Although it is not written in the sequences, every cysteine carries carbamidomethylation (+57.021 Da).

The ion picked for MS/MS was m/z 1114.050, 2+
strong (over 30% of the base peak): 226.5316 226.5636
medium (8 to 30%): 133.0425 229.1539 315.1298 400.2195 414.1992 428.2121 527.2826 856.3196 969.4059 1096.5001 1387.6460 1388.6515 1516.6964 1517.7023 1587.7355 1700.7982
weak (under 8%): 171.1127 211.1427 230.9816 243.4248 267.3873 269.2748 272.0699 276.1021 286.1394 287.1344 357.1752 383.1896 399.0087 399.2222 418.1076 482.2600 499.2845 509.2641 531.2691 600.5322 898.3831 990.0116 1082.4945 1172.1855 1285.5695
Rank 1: IGADAVIAEGMESGGHIGEVTTL
Est. probability: 0.90
Monoisotopic mass: 2226.0838 Da; Cleavages seen: 7 of 22; Protein: Enoyl-[acyl-carrier-protein] reductase FabK (fabK, A0ABX5QUX9); Measured neutral mass: 2226.085 Da; Termini: one end was not made by the enzyme
Labelled peaks: 171.1127: b(2), 286.1394: internal DAV, 315.1298: internal GADA, 357.1752: b(4), 399.2222: internal DAVI, 400.2195: a(5), 428.2121: b(5), 499.2845: a(6), 509.2641: b(6)-H2O, 527.2826: b(6), 1387.6460: y(14), 1388.6515: y(14) iso1, 1516.6964: y(15), 1517.7023: y(15) iso1, 1587.7355: y(16), 1700.7982: y(17)

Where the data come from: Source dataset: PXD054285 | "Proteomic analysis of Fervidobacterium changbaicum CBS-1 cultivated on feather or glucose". The sample analysed here came from Fervidobacterium changbaicum. Proteins were subjected to digestion with trypsin. Recorded on Orbitrap Exploris 480.